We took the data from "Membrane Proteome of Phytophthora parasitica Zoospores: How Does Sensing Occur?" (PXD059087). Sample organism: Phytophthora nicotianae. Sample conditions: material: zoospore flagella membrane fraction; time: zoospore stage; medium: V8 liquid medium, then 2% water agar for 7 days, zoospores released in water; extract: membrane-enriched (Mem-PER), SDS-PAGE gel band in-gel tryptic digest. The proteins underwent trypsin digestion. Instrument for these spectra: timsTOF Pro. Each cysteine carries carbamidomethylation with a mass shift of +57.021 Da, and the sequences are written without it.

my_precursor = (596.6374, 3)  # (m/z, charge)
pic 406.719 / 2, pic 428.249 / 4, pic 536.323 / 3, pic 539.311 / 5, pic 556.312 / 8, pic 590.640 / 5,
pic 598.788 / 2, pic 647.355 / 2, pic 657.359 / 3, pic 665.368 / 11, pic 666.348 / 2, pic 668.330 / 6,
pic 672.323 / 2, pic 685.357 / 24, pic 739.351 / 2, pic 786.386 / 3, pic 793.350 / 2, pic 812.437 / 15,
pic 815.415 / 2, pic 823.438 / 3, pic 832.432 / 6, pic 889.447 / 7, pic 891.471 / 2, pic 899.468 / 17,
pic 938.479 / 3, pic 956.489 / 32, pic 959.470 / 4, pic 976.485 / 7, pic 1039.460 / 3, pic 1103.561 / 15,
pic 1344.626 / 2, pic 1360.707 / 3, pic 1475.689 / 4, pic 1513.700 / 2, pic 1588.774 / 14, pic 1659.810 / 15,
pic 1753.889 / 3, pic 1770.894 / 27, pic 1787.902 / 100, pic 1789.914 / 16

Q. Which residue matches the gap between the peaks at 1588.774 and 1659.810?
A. Taking the difference yields 71.036, in agreement with alanine (A), residue mass 71.037.

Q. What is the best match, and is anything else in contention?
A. KAIDQEFGSFENFKK (prob. 0.99)

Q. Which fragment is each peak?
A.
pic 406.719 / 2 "y6++", pic 428.249 / 4 "b4+", pic 536.323 / 3 "y4+", pic 539.311 / 5 "unassigned", pic 556.312 / 8 "b5+", pic 590.640 / 5 "prec-H2O+++",
pic 598.788 / 2 "unassigned", pic 647.355 / 2 "y5-H2O+", pic 657.359 / 3 "a6+", pic 665.368 / 11 "y5+", pic 666.348 / 2 "unassigned", pic 668.330 / 6 "b6-NH3+",
pic 672.323 / 2 "y11-NH3++", pic 685.357 / 24 "b6+", pic 739.351 / 2 "unassigned", pic 786.386 / 3 "y13-NH3++", pic 793.350 / 2 "unassigned", pic 812.437 / 15 "y6+",
pic 815.415 / 2 "unassigned", pic 823.438 / 3 "unassigned", pic 832.432 / 6 "b7+", pic 889.447 / 7 "b8+", pic 891.471 / 2 "unassigned", pic 899.468 / 17 "y7+",
pic 938.479 / 3 "y8-H2O+", pic 956.489 / 32 "y8+", pic 959.470 / 4 "unassigned", pic 976.485 / 7 "b9+", pic 1039.460 / 3 "unassigned", pic 1103.561 / 15 "y9+",
pic 1344.626 / 2 "unassigned", pic 1360.707 / 3 "unassigned", pic 1475.689 / 4 "y12+", pic 1513.700 / 2 "b13+", pic 1588.774 / 14 "y13+", pic 1659.810 / 15 "y14+",
pic 1753.889 / 3 "unassigned", pic 1770.894 / 27 "unassigned", pic 1787.902 / 100 "prec+", pic 1789.914 / 16 "unassigned"